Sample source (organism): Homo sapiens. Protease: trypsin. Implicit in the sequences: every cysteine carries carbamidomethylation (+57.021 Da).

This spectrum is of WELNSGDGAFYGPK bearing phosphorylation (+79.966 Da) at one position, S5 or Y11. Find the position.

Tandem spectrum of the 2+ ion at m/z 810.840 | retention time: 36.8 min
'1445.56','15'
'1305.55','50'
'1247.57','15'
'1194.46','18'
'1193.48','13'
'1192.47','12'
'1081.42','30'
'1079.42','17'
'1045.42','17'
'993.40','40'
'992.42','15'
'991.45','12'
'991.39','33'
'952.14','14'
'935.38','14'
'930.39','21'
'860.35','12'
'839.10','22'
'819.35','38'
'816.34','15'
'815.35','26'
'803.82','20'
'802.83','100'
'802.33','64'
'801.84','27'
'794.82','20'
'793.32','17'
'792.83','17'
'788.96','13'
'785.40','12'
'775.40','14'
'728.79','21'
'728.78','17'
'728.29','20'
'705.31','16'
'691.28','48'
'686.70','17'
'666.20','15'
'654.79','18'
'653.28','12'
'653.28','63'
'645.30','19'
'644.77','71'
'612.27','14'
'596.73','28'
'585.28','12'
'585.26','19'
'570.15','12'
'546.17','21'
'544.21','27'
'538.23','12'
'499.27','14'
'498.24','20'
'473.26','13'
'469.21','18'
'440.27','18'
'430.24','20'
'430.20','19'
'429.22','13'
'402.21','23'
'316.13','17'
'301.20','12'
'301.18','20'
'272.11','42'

Site: Y11. Peptide: WELNSGDGAFY(ph)GPK. The ion evidence from y4 at 544.21, y5 at 691.28 and y9 at 991.39 matches a modified Y11 and not a modification on S5.

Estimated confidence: confident, 99%
Explained peaks: 301.18 is y3 | 544.21 is y4 | 691.28 is y5 | 991.39 is y9 | 1192.47 is y11 | 596.73 is y11^2 | 1305.55 is y12 | 653.28 is y12^2 | 316.13 is b2 | 429.22 is b3 | 802.33 is b7 | 930.39 is b9 | 644.77 is y12-17^2 | 612.27 is b5-18 | 801.84 is precursor-18^2 | 1193.48 is y11+i